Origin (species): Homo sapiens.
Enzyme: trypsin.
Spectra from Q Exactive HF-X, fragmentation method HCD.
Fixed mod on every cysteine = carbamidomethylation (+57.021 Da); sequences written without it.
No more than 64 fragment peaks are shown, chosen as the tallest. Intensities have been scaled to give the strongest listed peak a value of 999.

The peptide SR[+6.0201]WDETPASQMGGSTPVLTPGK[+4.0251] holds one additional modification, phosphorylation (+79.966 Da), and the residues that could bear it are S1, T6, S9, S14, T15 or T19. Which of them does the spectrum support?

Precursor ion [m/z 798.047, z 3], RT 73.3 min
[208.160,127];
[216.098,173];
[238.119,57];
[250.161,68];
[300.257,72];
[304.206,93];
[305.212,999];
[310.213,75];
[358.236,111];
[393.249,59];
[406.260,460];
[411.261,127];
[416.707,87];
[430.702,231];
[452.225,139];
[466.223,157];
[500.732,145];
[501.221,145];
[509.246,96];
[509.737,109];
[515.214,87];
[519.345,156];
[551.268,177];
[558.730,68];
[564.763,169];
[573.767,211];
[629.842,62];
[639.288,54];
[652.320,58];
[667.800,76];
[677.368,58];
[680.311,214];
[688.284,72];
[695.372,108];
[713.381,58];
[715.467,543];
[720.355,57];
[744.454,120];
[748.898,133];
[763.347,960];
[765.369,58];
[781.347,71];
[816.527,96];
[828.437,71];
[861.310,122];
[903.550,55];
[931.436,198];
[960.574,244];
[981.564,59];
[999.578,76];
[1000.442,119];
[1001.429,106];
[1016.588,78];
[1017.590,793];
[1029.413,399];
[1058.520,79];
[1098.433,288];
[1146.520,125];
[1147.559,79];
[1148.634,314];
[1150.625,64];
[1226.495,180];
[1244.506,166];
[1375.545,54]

Putting the modification on T6 matches b8++ at 515.214 and b8 at 1029.413; putting it on S9 does not. Take b2 at 250.161, b4 at 551.268 and b5 at 680.311: this evidence fits T6 and not S1. There is a fit between y11 at 1017.590, b8 at 1029.413 and y12 at 1148.634 and T6, and none between y11 at 1017.590, b8 at 1029.413 and y12 at 1148.634 and S14. Localized to T6: SR[+6.0201]WDET[+79.9663]PASQMGGSTPVLTPGK[+4.0251].

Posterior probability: 99%
Fragment ions: {"208.160": "y2", "216.098": "internal SQ", "250.161": "b2", "305.212": "y3", "310.213": "internal PVL", "358.236": "y7++", "406.260": "y4", "411.261": "internal TPVL", "430.702": "b7-H3PO4++", "466.223": "b8-H3PO4++", "509.737": "b9-H3PO4++", "515.214": "b8++", "519.345": "y5", "551.268": "b4", "558.730": "b9++", "573.767": "b10-H3PO4++", "629.842": "y13-H2O++", "639.288": "b11-H3PO4++", "652.320": "a5", "667.800": "b12-H3PO4++", "680.311": "b5", "688.284": "b11++", "715.467": "y7", "763.347": "b6-H3PO4", "816.527": "y8", "903.550": "y9", "931.436": "b8-H3PO4", "960.574": "y10", "999.578": "y11-H2O", "1017.590": "y11", "1029.413": "b8", "1098.433": "b9-H2O", "1146.520": "b10-H3PO4", "1148.634": "y12", "1226.495": "b10-H2O", "1244.506": "b10", "1375.545": "b11"}